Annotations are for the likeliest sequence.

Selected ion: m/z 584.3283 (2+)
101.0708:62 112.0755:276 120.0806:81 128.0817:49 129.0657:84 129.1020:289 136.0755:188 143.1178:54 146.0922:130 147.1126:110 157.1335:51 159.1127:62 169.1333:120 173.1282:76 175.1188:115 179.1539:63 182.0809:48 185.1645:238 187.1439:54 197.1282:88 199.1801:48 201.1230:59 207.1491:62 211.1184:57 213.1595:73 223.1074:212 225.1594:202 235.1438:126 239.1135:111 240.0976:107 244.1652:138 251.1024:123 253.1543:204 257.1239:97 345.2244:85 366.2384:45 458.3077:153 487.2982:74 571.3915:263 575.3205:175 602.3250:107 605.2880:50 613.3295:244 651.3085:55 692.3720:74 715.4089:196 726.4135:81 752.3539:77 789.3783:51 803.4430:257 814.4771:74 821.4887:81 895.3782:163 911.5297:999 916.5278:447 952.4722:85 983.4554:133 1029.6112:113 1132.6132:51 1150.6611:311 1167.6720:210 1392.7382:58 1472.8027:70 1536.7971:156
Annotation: 175.12: y1, 487.30: y4, 602.33: y5, 715.41: y6, 814.48: y7, 911.53: y8, 257.12: b2, 239.11: b2-H2O, 240.10: b2-NH3, 101.07: a1, 575.32: prec-H2O²⁺
Peptide call: QQPVLDQLAR
P(correct): 0.99
Modified residues: none; Monoisotopic mass: 1166.6408 Da; Error: +1.1 ppm; Share of listed intensity explained: 24%; Backbone bonds with an ion: 6 of 9; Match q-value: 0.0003; Precursor neutral mass: 1166.642 Da; Stretches of unproven order: Q7-A9

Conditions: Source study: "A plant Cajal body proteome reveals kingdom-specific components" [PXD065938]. Source species: Nicotiana benthamiana. Sample conditions: material: leaf nuclear fractions and isolated Cajal bodies; extract: fluorescence-activated sorted nuclei and particles, crosslink reversed; method: label-free, Orbitrap Exploris 480, top20 HCD; pooled peak list. Cleaved with trypsin. Peaks come from MaxQuant's processed lists, in which most multiply charged fragments are given as 1+.